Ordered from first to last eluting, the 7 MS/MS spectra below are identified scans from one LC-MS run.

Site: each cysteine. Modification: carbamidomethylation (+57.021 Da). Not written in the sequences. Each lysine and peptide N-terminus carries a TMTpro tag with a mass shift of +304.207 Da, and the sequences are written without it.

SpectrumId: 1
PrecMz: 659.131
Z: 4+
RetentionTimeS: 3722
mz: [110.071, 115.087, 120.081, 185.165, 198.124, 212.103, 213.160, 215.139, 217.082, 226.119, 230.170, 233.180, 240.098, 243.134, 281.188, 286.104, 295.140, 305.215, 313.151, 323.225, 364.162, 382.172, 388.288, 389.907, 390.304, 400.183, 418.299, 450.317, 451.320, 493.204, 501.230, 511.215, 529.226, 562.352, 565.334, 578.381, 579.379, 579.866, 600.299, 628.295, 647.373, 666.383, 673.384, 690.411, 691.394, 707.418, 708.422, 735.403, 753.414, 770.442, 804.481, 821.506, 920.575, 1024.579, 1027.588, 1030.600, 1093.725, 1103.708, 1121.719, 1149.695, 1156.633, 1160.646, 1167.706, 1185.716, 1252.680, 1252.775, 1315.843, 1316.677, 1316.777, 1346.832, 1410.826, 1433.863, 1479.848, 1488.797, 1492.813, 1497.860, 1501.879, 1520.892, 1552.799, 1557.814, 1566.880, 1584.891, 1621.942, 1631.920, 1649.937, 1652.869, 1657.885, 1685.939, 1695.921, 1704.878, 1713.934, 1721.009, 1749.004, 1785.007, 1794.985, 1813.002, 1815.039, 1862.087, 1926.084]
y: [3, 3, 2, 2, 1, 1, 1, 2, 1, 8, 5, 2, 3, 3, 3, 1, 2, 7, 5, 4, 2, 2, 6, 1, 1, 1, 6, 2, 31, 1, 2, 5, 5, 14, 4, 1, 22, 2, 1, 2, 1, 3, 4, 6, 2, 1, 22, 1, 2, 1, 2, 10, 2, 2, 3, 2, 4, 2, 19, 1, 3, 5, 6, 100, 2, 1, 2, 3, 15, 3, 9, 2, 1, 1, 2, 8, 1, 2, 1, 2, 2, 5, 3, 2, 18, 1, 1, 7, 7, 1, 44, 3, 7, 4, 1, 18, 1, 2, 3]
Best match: LM(ox)TSKPQSSEVLEQK
ID confidence: confident, 99%
Calculated mass: 2632.4927 Da; Observed mass: 2632.495 Da
Marked peaks: 185.17 -> int VL-28, 198.12 -> int PQ-28, 213.16 -> int VL, 215.14 -> int LE-28, 217.08 -> int SE, 226.12 -> int PQ, 243.13 -> int LE, 295.14 -> int PQS-18, 305.22 -> cleaved tag, 313.15 -> int PQS, 390.30 -> a_1, 400.18 -> int PQSS, 418.30 -> b_1, 451.32 -> y_1, 529.23 -> int PQSSE, 562.35 -> y_2-17, 565.33 -> b_2, 579.38 -> y_2, 628.30 -> int PQSSEV, 666.38 -> b_3, 690.41 -> y_3-18, 691.39 -> y_3-17, 708.42 -> y_3, 735.40 -> b_4-18, 753.41 -> b_4, 804.48 -> y_4-17, 821.51 -> y_4, 920.58 -> y_5, 1121.72 -> b_5-64, 1167.71 -> b_5-18, 1185.72 -> b_5, 1346.83 -> b_7-64, 1410.83 -> b_7, 1433.86 -> b_8-64, 1479.85 -> b_8-18, 1497.86 -> b_8, 1520.89 -> b_9-64, 1566.88 -> b_9-18, 1584.89 -> b_9, 1649.94 -> b_10-64, 1685.94 -> a_10, 1695.92 -> b_10-18, 1713.93 -> b_10, 1749.00 -> b_11-64, 1785.01 -> a_11, 1794.99 -> b_11-18, 1813.00 -> b_11, 1862.09 -> b_12-64, 1926.08 -> b_12

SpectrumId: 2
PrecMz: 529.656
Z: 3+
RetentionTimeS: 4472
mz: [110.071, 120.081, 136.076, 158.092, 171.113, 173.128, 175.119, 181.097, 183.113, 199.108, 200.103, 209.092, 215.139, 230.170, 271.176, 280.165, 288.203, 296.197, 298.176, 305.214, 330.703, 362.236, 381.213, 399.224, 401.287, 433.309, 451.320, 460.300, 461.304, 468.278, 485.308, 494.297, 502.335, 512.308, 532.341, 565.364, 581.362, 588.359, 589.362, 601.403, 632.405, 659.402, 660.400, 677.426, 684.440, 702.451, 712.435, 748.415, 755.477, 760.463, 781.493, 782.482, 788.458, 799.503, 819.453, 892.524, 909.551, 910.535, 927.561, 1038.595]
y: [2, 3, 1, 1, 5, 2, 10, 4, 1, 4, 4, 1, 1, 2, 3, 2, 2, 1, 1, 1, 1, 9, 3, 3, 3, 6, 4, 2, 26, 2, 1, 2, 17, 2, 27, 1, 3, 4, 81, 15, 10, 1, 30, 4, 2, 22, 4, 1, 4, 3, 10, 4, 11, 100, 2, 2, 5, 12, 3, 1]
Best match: GVAGAQPTVTLLR
ID confidence: confident, 99%
Calculated mass: 1585.9476 Da; Observed mass: 1585.946 Da
Marked peaks: 158.09 -> y_1-17, 171.11 -> int VA, 175.12 -> y_1, 181.10 -> int PT-18, 199.11 -> int PT, 200.10 -> int AQ, 215.14 -> int TL, 271.18 -> y_2-17, 280.17 -> int PTV-18, 288.20 -> y_2, 298.18 -> int PTV, 305.21 -> cleaved tag, 362.24 -> b_1, 399.22 -> int PTVT, 401.29 -> y_3, 433.31 -> a_2, 461.30 -> b_2, 485.31 -> y_4-17, 502.34 -> y_4, 512.31 -> int PTVTL, 532.34 -> b_3, 589.36 -> b_4, 601.40 -> y_5, 632.41 -> a_5, 660.40 -> b_5, 684.44 -> y_6-18, 702.45 -> y_6, 760.46 -> a_6, 781.49 -> y_7-18, 782.48 -> y_7-17, 788.46 -> b_6, 799.50 -> y_7, 909.55 -> y_8-18, 910.54 -> y_8-17, 927.56 -> y_8, 1038.60 -> y_10-17

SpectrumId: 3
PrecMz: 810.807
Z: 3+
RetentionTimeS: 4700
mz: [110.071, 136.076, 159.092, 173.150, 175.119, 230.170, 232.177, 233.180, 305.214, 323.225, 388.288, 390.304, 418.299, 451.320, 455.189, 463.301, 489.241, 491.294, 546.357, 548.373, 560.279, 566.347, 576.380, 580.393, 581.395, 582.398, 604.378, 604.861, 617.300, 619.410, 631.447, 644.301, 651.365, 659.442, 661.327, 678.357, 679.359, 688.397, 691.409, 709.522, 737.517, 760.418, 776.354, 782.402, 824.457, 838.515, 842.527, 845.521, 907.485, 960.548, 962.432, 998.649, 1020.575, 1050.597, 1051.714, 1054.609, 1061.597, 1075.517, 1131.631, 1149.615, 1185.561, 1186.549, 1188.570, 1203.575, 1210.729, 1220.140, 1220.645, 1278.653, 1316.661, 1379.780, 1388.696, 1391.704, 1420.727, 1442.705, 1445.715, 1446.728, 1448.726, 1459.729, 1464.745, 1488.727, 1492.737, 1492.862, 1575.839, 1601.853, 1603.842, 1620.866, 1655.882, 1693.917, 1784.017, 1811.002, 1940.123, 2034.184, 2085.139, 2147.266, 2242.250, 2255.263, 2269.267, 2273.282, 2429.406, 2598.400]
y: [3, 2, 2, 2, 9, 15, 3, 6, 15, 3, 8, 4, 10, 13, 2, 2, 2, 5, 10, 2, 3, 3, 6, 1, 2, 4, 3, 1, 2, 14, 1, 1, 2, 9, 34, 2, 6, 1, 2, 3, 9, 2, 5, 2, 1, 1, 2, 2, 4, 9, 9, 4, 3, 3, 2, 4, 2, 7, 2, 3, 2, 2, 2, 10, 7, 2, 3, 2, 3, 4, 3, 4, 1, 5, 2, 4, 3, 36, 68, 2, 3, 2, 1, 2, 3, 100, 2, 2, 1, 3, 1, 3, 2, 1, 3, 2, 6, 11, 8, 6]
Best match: WLSSEIEETKPAK
ID confidence: fairly confident, 90%
Calculated mass: 2429.3988 Da; Observed mass: 2429.399 Da
Marked peaks: 159.09 -> immonium W, 305.21 -> cleaved tag, 451.32 -> y_1, 463.30 -> a_1, 491.29 -> b_1, 576.38 -> a_2, 604.38 -> b_2, 619.41 -> y_3, 691.41 -> b_3, 907.49 -> b_5, 1020.58 -> b_6, 1051.71 -> y_4, 1149.62 -> b_7, 1278.65 -> b_8, 1940.12 -> y_12
Another precursor seems to contribute: LQIWDTAGQER (2+), giving 175.12 -> y_1, 489.24 -> y_4, 546.36 -> b_2, 560.28 -> y_5, 659.44 -> b_3, 661.33 -> y_6, 776.35 -> y_7, 845.52 -> b_4, 960.55 -> b_5, 962.43 -> y_8, 1061.60 -> b_6, 1075.52 -> y_9, 1203.58 -> y_10

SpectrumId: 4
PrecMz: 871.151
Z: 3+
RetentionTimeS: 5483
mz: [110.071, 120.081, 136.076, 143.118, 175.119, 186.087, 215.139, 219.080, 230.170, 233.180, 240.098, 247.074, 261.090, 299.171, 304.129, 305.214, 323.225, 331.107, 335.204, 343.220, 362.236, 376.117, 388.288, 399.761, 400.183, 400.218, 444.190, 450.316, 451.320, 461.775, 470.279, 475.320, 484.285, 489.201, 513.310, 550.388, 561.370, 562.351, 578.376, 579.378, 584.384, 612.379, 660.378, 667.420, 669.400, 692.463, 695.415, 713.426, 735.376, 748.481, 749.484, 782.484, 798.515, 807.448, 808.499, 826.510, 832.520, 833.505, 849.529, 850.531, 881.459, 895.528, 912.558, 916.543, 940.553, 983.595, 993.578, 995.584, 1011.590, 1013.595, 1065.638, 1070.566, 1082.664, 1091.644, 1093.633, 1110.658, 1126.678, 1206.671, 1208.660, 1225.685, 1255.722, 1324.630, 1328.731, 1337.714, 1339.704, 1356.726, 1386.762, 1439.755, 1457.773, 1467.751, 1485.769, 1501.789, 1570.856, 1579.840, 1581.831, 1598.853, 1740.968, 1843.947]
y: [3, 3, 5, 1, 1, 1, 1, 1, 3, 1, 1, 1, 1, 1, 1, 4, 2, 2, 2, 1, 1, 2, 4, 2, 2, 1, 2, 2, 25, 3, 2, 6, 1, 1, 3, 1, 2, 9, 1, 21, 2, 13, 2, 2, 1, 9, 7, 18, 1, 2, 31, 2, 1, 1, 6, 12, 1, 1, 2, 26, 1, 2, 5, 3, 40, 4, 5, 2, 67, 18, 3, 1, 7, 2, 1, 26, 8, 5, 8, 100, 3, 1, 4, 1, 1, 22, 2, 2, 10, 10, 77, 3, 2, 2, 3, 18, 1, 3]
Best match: GLHTLNAVDMELYTGLQK
ID confidence: confident, 99%
Calculated mass: 2610.4337 Da; Observed mass: 2610.431 Da
Marked peaks: 110.07 -> immonium H, 136.08 -> immonium Y, 186.09 -> int NA, 215.14 -> int TL, 219.08 -> int DM-28, 247.07 -> int DM, 261.09 -> int ME, 299.17 -> int LNA, 305.21 -> cleaved tag, 362.24 -> b_1, 376.12 -> int DME, 400.18 -> int NAVD, 400.22 -> int TLNA, 451.32 -> y_1, 461.78 -> b_6-18^2, 475.32 -> b_2, 489.20 -> int DMEL, 561.37 -> y_2-18, 562.35 -> y_2-17, 579.38 -> y_2, 584.38 -> a_3, 612.38 -> b_3, 692.46 -> y_3, 695.42 -> b_4-18, 713.43 -> b_4, 749.48 -> y_4, 798.52 -> a_5, 808.50 -> b_5-18, 826.51 -> b_5, 832.52 -> y_5-18, 833.51 -> y_5-17, 850.53 -> y_5, 881.46 -> b_13^2, 912.56 -> a_6, 940.55 -> b_6, 983.60 -> a_7, 993.58 -> b_7-18, 995.58 -> y_6-18, 1011.59 -> b_7, 1013.60 -> y_6, 1082.66 -> a_8, 1093.63 -> b_8-17, 1110.66 -> b_8, 1126.68 -> y_7, 1208.66 -> b_9-17, 1225.69 -> b_9, 1255.72 -> y_8, 1328.73 -> a_10, 1339.70 -> b_10-17, 1356.73 -> b_10, 1386.76 -> y_9, 1457.77 -> a_11, 1467.75 -> b_11-18, 1485.77 -> b_11, 1501.79 -> y_10, 1570.86 -> a_12, 1581.83 -> b_12-17, 1598.85 -> b_12

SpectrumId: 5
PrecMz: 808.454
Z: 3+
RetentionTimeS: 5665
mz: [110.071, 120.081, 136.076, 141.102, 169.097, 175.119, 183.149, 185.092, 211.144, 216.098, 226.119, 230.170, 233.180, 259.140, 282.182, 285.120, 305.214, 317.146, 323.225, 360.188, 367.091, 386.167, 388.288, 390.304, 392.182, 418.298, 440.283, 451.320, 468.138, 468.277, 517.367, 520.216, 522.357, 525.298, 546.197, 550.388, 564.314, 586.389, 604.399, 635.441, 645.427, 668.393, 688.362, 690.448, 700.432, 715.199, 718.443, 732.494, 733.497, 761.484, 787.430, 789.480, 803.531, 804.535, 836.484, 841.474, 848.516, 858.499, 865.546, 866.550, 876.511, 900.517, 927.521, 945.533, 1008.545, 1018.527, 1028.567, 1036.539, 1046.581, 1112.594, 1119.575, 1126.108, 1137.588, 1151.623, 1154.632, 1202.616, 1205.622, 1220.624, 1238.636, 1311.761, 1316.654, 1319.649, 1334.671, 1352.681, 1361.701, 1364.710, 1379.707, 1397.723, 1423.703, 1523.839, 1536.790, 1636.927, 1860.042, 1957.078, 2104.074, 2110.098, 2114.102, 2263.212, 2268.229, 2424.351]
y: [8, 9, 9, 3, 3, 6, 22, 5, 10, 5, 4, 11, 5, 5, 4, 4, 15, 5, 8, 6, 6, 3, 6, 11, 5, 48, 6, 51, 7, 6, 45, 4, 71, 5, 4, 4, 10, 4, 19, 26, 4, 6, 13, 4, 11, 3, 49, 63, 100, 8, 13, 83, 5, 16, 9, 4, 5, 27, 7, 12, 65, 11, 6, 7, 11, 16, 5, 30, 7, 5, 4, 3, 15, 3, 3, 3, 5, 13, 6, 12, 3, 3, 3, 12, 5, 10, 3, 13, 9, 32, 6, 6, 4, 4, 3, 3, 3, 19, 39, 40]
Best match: YGYVLPDVTKDELFR
ID confidence: fairly confident, 90%
Calculated mass: 2422.3393 Da; Observed mass: 2422.340 Da
Marked peaks: 120.08 -> immonium F, 136.08 -> immonium Y, 175.12 -> y_1, 305.21 -> cleaved tag, 440.28 -> a_1, 468.28 -> b_1, 525.30 -> b_2, 564.31 -> y_4, 688.36 -> b_3, 787.43 -> b_4, 900.52 -> b_5, 1112.59 -> b_7, 1311.76 -> y_8, 1523.84 -> y_10, 1636.93 -> y_11, 1860.04 -> b_11

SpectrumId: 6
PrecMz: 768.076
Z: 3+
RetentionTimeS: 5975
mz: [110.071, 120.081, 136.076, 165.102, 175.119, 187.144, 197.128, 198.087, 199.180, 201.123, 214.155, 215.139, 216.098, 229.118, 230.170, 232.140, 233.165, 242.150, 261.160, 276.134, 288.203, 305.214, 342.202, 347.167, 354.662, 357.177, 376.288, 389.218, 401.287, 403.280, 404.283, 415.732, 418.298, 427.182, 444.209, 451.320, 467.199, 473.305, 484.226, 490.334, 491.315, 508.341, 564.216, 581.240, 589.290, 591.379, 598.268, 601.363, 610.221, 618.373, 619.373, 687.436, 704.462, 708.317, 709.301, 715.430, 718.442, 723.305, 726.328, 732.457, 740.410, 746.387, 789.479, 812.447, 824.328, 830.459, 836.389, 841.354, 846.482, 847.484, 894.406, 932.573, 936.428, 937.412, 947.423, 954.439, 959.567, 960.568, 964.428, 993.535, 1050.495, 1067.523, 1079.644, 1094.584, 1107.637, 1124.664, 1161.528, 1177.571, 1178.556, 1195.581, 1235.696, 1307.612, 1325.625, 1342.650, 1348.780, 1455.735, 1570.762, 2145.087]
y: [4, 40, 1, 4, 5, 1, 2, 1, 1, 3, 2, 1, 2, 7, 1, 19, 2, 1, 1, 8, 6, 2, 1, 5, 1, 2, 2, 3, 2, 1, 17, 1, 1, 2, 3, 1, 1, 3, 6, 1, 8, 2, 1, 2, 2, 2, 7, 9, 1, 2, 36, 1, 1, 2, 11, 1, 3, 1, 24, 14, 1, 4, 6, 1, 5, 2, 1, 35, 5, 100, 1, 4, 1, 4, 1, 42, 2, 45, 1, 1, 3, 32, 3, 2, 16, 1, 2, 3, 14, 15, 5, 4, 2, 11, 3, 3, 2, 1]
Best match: VSQLDLFQLLDQNHDGR
ID confidence: confident, 99%
Calculated mass: 2301.2038 Da; Observed mass: 2301.206 Da
Marked peaks: 110.07 -> immonium H, 120.08 -> immonium F, 175.12 -> y_1, 198.09 -> int SQ-18, 201.12 -> int LD-28, 214.16 -> int QL-28, 216.10 -> int SQ, 229.12 -> int LD, 232.14 -> y_2, 233.17 -> int LF-28, 242.15 -> int QL, 261.16 -> int LF, 276.13 -> int FQ, 305.21 -> cleaved tag, 342.20 -> int LDL, 347.17 -> y_3, 354.66 -> y_6-18^2, 357.18 -> int QLD, 376.29 -> a_1, 389.22 -> int LFQ, 404.28 -> b_1, 444.21 -> int SQLD, 467.20 -> y_4-17, 473.31 -> b_2-18, 484.23 -> y_4, 491.32 -> b_2, 581.24 -> y_5-17, 589.29 -> y_10-18^2, 591.38 -> a_3, 598.27 -> y_5, 601.36 -> b_3-18, 619.37 -> b_3, 704.46 -> a_4, 708.32 -> y_6-18, 709.30 -> y_6-17, 715.43 -> b_4-17, 726.33 -> y_6, 732.46 -> b_4, 824.33 -> y_7-17, 830.46 -> b_5-17, 841.35 -> y_7, 847.48 -> b_5, 932.57 -> a_6, 936.43 -> y_8-18, 937.41 -> y_8-17, 954.44 -> y_8, 960.57 -> b_6, 1050.50 -> y_9-17, 1067.52 -> y_9, 1079.64 -> a_7, 1107.64 -> b_7, 1177.57 -> y_10-18, 1178.56 -> y_10-17, 1195.58 -> y_10, 1235.70 -> b_8, 1325.63 -> y_11-17, 1342.65 -> y_11, 1348.78 -> b_9, 1455.74 -> y_12, 1570.76 -> y_13

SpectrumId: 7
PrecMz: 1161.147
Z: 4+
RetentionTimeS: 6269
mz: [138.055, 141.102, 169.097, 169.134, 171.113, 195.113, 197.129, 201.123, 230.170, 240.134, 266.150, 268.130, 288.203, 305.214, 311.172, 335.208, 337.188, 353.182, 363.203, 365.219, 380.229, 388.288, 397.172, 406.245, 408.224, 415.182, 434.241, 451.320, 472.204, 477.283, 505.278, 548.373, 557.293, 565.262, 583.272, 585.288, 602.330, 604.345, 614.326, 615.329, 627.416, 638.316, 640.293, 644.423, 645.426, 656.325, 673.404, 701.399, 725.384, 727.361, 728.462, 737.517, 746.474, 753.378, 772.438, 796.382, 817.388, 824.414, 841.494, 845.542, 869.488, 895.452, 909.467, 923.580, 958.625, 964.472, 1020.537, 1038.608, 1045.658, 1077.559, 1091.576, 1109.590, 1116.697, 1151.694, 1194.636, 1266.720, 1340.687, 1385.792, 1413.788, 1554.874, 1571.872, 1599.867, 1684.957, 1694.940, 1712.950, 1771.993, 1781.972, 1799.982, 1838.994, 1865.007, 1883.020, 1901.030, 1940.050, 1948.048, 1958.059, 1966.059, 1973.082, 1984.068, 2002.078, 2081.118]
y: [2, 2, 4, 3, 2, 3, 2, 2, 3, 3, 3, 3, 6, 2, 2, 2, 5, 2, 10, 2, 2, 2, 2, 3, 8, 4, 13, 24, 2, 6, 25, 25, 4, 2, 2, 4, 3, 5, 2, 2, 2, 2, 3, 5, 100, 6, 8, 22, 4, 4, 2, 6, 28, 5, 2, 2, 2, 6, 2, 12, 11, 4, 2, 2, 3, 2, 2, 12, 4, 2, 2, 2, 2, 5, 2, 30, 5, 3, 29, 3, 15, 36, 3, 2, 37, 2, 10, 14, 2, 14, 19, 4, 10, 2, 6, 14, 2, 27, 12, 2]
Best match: KGEDLDFWLSTTPPPAAAPVPAPSTEGLAASIVTPPK
ID confidence: confident, 99%
Calculated mass: 4640.5563 Da; Observed mass: 4640.559 Da
Marked peaks: 141.10 -> int PA-28, 169.10 -> int PA, 169.13 -> int PV-28, 171.11 -> int GL, 195.11 -> int PP, 197.13 -> int PV, 201.12 -> int LS, 240.13 -> int PAA, 266.15 -> int PPA, 305.21 -> cleaved tag, 311.17 -> int PAAA, 337.19 -> int PPAA, 353.18 -> int PAPS, 363.20 -> int PPPA, 365.22 -> int APVP, 408.22 -> int PPAAA, 415.18 -> int GEDL, 434.24 -> int PPPAA, 451.32 -> y_1, 472.20 -> int PSTEG, 505.28 -> int PPPAAA, 548.37 -> y_2, 583.27 -> int PAPSTE, 585.29 -> int PSTEGL, 627.42 -> y_3-18, 645.43 -> y_3, 728.46 -> y_4-18, 737.52 -> b_1, 746.47 -> y_4, 845.54 -> y_5, 923.58 -> b_3, 958.63 -> y_6, 1038.61 -> b_4, 1045.66 -> y_7, 1116.70 -> y_8, 1151.69 -> b_5, 1266.72 -> b_6, 1385.79 -> a_7, 1413.79 -> b_7, 1571.87 -> a_8, 1599.87 -> b_8, 1684.96 -> a_9, 1694.94 -> b_9-18, 1712.95 -> b_9, 1771.99 -> a_10, 1781.97 -> b_10-18, 1799.98 -> b_10, 1883.02 -> b_11-18, 1901.03 -> b_11, 1940.05 -> b_33-17^2, 1984.07 -> b_12-18, 2002.08 -> b_12, 2081.12 -> b_13-18

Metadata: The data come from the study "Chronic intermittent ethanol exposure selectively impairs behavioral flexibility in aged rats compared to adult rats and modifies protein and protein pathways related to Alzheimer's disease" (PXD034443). The sample was obtained from Rattus norvegicus. Sample details: material: hippocampus; time: young adult (8 weeks old at start); tmt mix: ethanol gavage and water gavage rats; fraction: 8. Peptides were produced with trypsin as the protease. Instrument | Q Exactive HF.